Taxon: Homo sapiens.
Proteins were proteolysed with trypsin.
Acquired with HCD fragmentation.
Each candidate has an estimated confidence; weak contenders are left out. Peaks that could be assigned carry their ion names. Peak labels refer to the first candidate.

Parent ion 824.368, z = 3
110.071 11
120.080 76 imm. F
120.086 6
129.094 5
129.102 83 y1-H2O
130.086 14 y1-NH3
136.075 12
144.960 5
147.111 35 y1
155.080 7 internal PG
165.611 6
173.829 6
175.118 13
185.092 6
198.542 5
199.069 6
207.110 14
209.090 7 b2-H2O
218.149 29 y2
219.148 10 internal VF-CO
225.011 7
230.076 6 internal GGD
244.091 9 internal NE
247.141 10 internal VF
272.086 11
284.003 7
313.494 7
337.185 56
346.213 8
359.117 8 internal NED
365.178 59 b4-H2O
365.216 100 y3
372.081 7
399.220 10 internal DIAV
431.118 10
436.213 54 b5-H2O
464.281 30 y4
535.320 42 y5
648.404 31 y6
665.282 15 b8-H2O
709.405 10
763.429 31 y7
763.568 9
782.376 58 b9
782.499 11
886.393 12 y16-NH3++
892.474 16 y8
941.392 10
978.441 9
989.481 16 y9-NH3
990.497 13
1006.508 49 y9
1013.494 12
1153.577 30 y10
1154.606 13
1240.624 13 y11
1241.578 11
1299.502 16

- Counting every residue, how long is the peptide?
  24 residues.

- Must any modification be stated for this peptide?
  Yes, record carbamidomethylation on C10.

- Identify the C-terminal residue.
  K = lysine.

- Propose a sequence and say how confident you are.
  EPGVAGGDVC[+57.0215]SSDSFNEDIAVFAK
Est. probability: 99%
Close rivals: none

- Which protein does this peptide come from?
  Homeobox protein Meis2 (MEIS2, O14770), residues 105 to 128.

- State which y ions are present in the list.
  y1, y2, y3, y4, y5, y6, y7, y8, y9, y10 and y11.

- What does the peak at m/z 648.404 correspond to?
  It is y6 at m/z 648.404: the last 6 residues (IAVFAK), charge 1+.

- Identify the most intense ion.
  The peak at m/z 365.216 belongs to y3, i.e. the last 3 residues (FAK), charge 1+.